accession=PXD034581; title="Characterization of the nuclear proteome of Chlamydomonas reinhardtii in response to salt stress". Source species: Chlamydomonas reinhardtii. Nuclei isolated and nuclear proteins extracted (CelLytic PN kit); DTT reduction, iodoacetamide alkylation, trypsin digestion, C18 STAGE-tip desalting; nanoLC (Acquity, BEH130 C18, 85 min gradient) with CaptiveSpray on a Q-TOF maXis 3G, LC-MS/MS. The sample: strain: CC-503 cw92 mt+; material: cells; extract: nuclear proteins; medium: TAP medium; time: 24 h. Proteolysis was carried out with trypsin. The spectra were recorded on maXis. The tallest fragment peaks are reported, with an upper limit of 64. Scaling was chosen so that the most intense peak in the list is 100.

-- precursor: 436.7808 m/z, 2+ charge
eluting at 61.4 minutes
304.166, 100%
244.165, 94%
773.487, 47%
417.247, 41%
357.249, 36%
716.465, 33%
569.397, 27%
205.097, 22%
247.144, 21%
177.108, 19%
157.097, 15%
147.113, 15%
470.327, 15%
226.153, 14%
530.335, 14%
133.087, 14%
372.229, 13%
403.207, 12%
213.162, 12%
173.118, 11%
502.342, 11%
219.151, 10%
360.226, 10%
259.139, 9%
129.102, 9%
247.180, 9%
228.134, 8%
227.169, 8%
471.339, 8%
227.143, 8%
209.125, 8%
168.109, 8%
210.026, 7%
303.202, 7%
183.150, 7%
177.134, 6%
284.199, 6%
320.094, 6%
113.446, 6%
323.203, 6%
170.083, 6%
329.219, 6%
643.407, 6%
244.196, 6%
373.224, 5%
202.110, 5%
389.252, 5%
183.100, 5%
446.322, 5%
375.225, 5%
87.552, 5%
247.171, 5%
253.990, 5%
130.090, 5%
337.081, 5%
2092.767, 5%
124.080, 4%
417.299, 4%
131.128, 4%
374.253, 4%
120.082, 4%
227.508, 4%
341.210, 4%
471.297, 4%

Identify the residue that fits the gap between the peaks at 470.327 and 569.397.
Delta = 99.070; match: valine (V) (residue mass 99.068).

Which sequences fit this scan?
{"VGFVLLPK": "secure, 99%"}

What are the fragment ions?
y1 (147.113) | y2 (244.165) | y3 (357.249) | y4 (470.327) | y5 (569.397) | y6 (716.465) | y7 (773.487) | b2 (157.097) | b3 (304.166) | y2-H2O (226.153) | y2-NH3 (227.143) | a2 (129.102) | internal GF (205.097) | internal FV (247.144) | internal FVL (360.226) | internal GFVL (417.247) | imm(F) (120.082)